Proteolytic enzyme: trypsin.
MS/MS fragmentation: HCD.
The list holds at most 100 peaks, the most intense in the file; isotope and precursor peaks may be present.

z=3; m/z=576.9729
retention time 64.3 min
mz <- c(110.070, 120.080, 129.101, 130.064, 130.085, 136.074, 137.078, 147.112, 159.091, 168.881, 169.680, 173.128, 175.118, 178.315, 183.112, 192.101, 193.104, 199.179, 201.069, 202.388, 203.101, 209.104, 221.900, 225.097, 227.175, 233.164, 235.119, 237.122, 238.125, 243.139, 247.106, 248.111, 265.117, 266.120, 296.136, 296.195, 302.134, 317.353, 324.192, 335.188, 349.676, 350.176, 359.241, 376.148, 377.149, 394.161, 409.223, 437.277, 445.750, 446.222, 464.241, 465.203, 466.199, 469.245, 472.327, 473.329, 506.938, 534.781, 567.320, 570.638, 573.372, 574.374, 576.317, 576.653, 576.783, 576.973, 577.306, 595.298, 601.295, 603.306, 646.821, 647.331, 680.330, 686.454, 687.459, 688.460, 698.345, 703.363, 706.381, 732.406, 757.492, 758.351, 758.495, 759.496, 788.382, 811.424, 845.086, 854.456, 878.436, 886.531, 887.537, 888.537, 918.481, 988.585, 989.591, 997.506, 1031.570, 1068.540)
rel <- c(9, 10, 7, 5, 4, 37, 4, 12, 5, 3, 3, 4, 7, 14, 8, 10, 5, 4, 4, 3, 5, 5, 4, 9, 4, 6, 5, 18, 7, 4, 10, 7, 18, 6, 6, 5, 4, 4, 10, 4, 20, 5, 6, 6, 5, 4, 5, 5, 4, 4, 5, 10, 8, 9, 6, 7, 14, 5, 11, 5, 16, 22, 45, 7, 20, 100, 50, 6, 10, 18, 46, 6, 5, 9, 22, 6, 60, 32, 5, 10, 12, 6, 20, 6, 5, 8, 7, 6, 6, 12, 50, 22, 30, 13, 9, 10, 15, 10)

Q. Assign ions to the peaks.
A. 576.973 precursor^3 | 698.345 y6 | 577.306 precursor^3 iso1 | 646.821 y11^2 | 703.363 y12^2 | 918.481 b8 | 349.676 y6^2 | 603.306 y10^2 | 1031.570 b9 | 506.938 y13^3 | 147.112 y1 | 601.295 y5 | 997.506 y8 | 732.406 b7 | 1068.540 y9 | 324.192 b3 | 469.245 y12^3 | 110.070 immonium H | 811.424 y7 | 183.112 a2 | 129.101 y1-H2O | 296.136 int. SHA | 437.277 b4 | 296.195 a3 | 350.176 y6^2 iso1 | 464.241 y4 | 680.330 y6-H2O | 534.781 y9^2 | 159.091 immonium W | 130.085 y1-NH3 | 446.222 y4-H2O | 335.188 y3

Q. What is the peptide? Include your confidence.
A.
1) (-17.03)-QVIISHAWLPHETSK (confidence 99%)
Apparently also in the isolation window: YTEALTLALR, 2+, precursor 575.83. Ions: 175.118 y1 | 265.117 b2 | 359.241 y3 | 394.161 b3 | 472.327 y4 | 573.372 y5 | 686.454 y6 | 757.492 y7 | 886.531 y8